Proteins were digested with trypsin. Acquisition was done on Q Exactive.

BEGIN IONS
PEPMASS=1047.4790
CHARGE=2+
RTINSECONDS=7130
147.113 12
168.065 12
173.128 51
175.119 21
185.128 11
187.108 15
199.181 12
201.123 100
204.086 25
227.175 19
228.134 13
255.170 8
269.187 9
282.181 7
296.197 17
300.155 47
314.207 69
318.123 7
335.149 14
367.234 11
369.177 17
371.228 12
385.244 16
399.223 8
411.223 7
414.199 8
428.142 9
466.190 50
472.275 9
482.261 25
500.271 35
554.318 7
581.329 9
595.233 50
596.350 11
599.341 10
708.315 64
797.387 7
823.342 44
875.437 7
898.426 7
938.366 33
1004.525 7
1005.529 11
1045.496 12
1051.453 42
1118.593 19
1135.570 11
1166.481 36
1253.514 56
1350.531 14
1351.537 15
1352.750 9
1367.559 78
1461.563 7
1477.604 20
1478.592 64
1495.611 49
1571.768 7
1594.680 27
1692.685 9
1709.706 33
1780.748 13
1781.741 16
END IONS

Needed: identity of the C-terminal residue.
R, that is, arginine.

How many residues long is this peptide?
Peptide length = 18 residues.

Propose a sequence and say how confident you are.
SLLADVQNSDLDDIEMC[+57.0215]R
P(correct): 99%
Close rivals: none close

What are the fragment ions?
b2+	201.123
y11+	1367.559
b3+	314.207
y5+	708.315
y12-NH3+	1478.592
y10+	1253.514
a2+	173.128
y4+	595.233
y3+	466.190
y12+	1495.611
int. LAD	300.155
y6+	823.342
y8+	1051.453
y9+	1166.481
b5+	500.271
y7+	938.366
y14+	1709.706
y13+	1594.680
b5-H2O+	482.261
y1+	175.119
y12-H2O+	1477.604
int. LL	227.175
b3-H2O+	296.197
y15+ isotope	1781.741
b4+	385.244
y11-NH3+ isotope	1351.537
y11-NH3+	1350.531
y2+	335.149
int. VQ	228.134
y15+	1780.748
int. LL-CO	199.181
b4-H2O+	367.234
int. LA	185.128
b6+	599.341
y14-NH3+	1692.685
a5+	472.275
b6-H2O+	581.329
int. ADVQ	414.199
int. LADV	399.223
y2-NH3+	318.123